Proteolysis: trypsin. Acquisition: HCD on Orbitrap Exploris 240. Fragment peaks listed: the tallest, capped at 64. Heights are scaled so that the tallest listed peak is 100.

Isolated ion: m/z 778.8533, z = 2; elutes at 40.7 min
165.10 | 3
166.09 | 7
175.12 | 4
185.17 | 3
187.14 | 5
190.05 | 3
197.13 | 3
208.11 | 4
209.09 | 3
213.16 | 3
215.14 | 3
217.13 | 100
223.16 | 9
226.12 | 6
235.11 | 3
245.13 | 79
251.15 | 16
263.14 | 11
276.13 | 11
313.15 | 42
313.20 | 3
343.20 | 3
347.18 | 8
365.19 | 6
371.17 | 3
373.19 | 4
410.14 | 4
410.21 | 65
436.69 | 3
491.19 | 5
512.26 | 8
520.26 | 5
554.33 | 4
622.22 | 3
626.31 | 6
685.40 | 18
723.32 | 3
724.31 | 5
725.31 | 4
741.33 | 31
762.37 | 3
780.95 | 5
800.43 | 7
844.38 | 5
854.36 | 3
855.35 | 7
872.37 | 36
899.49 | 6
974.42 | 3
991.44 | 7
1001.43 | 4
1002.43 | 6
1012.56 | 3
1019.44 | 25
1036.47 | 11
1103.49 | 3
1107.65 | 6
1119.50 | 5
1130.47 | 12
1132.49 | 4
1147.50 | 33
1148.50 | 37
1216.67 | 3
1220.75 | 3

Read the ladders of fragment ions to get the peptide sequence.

Precursor m/z 778.8533, charge 2+, neutral mass 1555.692 Da.

With water plus a proton (19.018) as the starting point, the y ladder from the C-terminus reads:
y1 166.09: +147.07 = F
y2 313.15: +147.06 = F
y3 410.21: +97.06 = P
Gap between the last y ion and the whole peptide (MH+): 1146.49 = a stretch of undetermined residues

b ladder from the N-terminus, baseline proton = 1.007:
b2 251.15: +250.14 = maybe H + L/I; order not shown
b3 365.19: +114.04 = N
b4 512.26: +147.07 = F
b5 626.31: +114.05 = N
b6 741.33: +115.02 = D
b7 872.37: +131.04 = M
b8 1019.44: +147.07 = F
b9 1147.50: +128.06 = Q
Interval from the last b ion to the full peptide (MH+ less H2O): 391.19 = a stretch of undetermined residues

What the steps support is {250.14}NFNDMFQPFF; they leave the rest open.

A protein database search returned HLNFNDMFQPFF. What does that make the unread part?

HL accounts for the 250.14 gap (calc. 250.143).
Total: 1555.692 Da calculated, 1555.692 Da from the precursor.

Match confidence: very high, 99%
Marked peaks: 166.09: y1, 217.13: int PF-CO, 223.16: a2, 226.12: int QP, 245.13: int PF, 251.15: b2, 276.13: int FQ, 313.15: y2, 347.18: b3-H2O, 365.19: b3, 371.17: b6²⁺, 373.19: int FQP, 410.21: y3, 436.69: b7²⁺, 491.19: int NFND, 512.26: b4, 520.26: y4-H2O, 626.31: b5, 723.32: b6-H2O, 724.31: b6-NH3, 741.33: b6, 844.38: a7, 854.36: b7-H2O, 855.35: b7-NH3, 872.37: b7, 991.44: a8, 1001.43: b8-H2O, 1019.44: b8, 1119.50: a9, 1130.47: b9-NH3, 1147.50: b9, 1148.50: b9 M+1